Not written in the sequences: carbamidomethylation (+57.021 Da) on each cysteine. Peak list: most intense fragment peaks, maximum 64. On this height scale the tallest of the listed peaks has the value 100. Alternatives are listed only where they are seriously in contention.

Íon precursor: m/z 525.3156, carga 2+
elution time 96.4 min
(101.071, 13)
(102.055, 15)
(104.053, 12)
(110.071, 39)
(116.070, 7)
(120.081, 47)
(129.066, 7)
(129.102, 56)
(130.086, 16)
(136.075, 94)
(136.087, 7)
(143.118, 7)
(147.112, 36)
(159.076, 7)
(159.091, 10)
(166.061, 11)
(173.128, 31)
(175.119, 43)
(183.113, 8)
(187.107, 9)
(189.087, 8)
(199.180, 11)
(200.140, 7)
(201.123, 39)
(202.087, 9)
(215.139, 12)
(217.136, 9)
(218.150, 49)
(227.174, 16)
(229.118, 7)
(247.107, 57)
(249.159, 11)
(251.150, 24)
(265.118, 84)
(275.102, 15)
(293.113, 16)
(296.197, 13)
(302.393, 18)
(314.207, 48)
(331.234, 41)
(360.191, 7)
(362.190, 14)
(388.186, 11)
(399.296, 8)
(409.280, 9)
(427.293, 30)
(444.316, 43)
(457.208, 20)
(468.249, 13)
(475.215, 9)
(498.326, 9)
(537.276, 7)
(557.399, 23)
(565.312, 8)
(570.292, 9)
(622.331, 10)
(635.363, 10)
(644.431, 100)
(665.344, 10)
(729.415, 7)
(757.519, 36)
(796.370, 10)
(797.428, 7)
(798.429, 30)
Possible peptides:
1. EYLSIIIAK (99%)
Modifications: none; Monoisotopic mass: 1048.6168 Da; Mass error: -0.2 ppm; Explained intensity: 57%; Protein match: Contactin-associated protein-like 4 (Cntnap4, Q99P47); Residues: 1066-1074; Observed mass: 1048.617 Da; Order not shown by the fragments: E1-Y2
Fragment matches: y6 644.43, imm(Y) 136.08, a2 265.12, y1-H2O 129.10, y2 218.15, y3-NH3 314.21, y4 444.32, y3 331.23, y2-NH3 201.12, y7 757.52, y1 147.11, y4-NH3 427.29, y5 557.40, b2 293.11, y1-NH3 130.09, internal II 227.17, a1 102.06, b2-H2O 275.10, internal II-CO 199.18, b3-H2O 388.19, b4-H2O 475.22, y2-H2O 200.14

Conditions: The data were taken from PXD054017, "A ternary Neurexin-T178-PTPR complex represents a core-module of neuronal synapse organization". Species in the dataset: Mus musculus and Rattus norvegicus. Sample conditions: material: brain membrane fraction; treatment: none (input membranes); method: Q Exactive HF-X, HCD top25. Proteolysis: trypsin. Fragmented using HCD.